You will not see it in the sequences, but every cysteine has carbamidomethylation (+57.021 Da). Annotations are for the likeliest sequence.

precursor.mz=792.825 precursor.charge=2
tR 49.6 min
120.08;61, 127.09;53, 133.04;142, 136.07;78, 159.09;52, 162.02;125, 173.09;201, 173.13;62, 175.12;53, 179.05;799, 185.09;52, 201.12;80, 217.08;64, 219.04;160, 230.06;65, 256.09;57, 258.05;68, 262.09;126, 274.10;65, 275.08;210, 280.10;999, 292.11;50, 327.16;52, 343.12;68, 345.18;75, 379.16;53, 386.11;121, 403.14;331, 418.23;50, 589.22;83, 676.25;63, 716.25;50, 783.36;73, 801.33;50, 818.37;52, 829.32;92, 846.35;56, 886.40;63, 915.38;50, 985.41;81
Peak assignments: 133.04 is a_1 | 159.09 is imm. W | 173.13 is int LS-CO | 179.05 is y_1 | 201.12 is int LS | 217.08 is int SE | 256.09 is int SEG-H2O | 258.05 is b_2-NH3 | 262.09 is y_2-H2O | 274.10 is int SEG | 275.08 is b_2 | 280.10 is y_2 | 345.18 is int SGLS | 379.16 is y_3 | 386.11 is b_3-NH3 | 403.14 is b_3 | 589.22 is b_4 | 676.25 is b_5 | 829.32 is b_7-NH3 | 846.35 is b_7 | 915.38 is b_8-H2O
Interpretation: CNQWSGLSEGSVTC (confidence 0.99)
Molecular formula: C63H97N19O25S2 | Bond coverage: 8 of 13 | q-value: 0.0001 | Protein: Lactotransferrin (LTF, P02788) | Residues: 377-390 | Observed mass: 1583.635 Da | Cleavage: one end was not made by the enzyme

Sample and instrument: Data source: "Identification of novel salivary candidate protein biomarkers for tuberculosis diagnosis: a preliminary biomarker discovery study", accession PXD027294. The sample comes from Homo sapiens. The sample: material: saliva. Enzyme used for proteolysis: trypsin. Instrument: Q Exactive; fragmentation: HCD.